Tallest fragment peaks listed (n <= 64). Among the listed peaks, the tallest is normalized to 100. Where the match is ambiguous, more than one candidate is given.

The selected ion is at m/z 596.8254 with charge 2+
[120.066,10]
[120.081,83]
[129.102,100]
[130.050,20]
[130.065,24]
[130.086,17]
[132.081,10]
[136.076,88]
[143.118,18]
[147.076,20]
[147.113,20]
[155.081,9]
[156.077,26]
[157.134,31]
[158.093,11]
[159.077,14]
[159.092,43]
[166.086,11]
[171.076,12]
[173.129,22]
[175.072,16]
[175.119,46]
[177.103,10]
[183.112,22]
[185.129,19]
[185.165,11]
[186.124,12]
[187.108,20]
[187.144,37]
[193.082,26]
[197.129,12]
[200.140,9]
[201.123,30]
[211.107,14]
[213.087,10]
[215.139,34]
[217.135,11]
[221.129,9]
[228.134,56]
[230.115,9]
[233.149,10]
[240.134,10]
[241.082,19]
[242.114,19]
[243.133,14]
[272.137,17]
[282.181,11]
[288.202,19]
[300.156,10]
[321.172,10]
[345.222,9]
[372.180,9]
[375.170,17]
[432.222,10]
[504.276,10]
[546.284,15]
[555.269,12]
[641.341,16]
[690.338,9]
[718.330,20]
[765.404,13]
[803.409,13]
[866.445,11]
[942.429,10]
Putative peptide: INVTATAMMIK (confidence 0.80)
Peak labels: 129.102: y1-H2O, 228.134: b2, 147.113: y1, 130.086: y1-NH3, 211.107: b2-NH3, 765.404: y7, 866.445: y8, 200.140: a2

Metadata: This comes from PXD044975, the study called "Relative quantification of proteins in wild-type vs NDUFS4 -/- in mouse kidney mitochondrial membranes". The sample material stems from Mus musculus. Proteolysis was carried out with trypsin. Spectra from Q Exactive HF, fragmentation method HCD.